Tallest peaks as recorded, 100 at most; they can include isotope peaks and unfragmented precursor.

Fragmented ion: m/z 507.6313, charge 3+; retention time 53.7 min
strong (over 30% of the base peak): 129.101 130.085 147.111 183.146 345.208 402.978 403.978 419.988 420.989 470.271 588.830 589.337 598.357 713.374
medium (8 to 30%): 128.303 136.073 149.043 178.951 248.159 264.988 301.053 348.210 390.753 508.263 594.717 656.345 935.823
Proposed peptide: RLAEKPIGPVDPTK
ID confidence: 99%
PTMs: none
Molecular formula: C68H117N19O20
Calculated mass: 1519.8722 Da
Share of listed intensity explained: 48%
Bonds covered: 8 of 13
Fragment assignments: 129.101 = y1-H2O, 130.085 = y1-NH3, 147.111 = y1, 248.159 = y2, 345.208 = y3, 348.210 = b6++, 470.271 = b4, 588.830 = b11++, 589.337 = b11++ isotope, 598.357 = b5, 656.345 = y6, 713.374 = y7

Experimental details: RNA-centric pull-down of plant proteins with RNA fragment baits; proteomic LC-MS/MS on an Orbitrap Exploris 480. Conditions of this sample: organism: Nicotiana benthamiana. Proteins were digested with trypsin. Instrument and fragmentation method: Orbitrap Exploris 480, HCD.